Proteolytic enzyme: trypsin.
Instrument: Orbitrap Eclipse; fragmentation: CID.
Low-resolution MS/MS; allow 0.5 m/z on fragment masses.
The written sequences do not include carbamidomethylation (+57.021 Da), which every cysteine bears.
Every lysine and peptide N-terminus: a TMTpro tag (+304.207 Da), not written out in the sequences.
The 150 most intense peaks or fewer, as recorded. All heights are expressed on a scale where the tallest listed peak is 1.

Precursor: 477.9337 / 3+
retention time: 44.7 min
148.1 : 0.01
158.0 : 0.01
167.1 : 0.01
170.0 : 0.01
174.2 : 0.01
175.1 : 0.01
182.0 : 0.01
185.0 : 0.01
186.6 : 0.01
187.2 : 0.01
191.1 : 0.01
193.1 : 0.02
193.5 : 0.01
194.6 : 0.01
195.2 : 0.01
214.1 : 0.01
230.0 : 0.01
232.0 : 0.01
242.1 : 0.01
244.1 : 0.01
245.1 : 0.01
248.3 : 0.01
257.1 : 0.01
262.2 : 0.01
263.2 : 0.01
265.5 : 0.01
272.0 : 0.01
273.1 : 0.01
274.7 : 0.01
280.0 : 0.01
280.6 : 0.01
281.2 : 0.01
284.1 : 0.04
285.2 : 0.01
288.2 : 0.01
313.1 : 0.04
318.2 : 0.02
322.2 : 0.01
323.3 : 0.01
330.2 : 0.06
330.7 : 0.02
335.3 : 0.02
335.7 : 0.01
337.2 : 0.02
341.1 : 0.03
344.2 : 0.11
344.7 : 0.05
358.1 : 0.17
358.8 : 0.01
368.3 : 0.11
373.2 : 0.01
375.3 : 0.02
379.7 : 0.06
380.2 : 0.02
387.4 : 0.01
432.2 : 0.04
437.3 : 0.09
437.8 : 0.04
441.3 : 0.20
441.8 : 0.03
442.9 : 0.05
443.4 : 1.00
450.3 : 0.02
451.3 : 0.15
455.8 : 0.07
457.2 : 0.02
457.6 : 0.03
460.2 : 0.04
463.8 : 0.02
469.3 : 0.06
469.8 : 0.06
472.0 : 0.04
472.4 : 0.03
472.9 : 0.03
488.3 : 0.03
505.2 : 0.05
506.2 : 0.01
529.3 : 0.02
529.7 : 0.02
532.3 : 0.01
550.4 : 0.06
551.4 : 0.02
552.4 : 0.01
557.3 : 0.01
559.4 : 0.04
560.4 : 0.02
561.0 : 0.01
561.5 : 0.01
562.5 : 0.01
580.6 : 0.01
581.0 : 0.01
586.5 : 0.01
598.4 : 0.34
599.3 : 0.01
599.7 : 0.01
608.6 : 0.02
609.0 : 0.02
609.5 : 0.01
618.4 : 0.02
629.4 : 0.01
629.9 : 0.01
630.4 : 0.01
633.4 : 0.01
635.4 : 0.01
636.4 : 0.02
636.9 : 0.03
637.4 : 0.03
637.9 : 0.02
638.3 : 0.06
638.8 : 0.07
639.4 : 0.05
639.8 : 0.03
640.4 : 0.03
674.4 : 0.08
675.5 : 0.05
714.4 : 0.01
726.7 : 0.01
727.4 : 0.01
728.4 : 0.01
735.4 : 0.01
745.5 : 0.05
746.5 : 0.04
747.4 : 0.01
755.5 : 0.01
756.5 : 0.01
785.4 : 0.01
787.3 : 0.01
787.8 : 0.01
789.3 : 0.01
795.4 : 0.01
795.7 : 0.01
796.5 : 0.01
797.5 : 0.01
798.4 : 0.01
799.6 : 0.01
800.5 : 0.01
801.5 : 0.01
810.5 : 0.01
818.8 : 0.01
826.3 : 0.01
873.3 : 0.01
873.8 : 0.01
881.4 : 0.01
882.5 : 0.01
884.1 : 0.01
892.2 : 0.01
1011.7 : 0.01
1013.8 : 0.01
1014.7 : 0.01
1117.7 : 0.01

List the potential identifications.
SGTHADALISR - 99%

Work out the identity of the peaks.
b(4)++ = 344.2, y(3)-NH3 = 358.1, y(3) = 375.3, b(6)++ = 437.3, y(8)++ = 441.8, y(4) = 488.3, b(3) = 550.4, b(3) M+1 = 551.4, y(5) = 559.4, y(5) M+1 = 560.4, y(6) = 674.4, y(7) = 745.5

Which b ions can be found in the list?
b3, b4 and b6.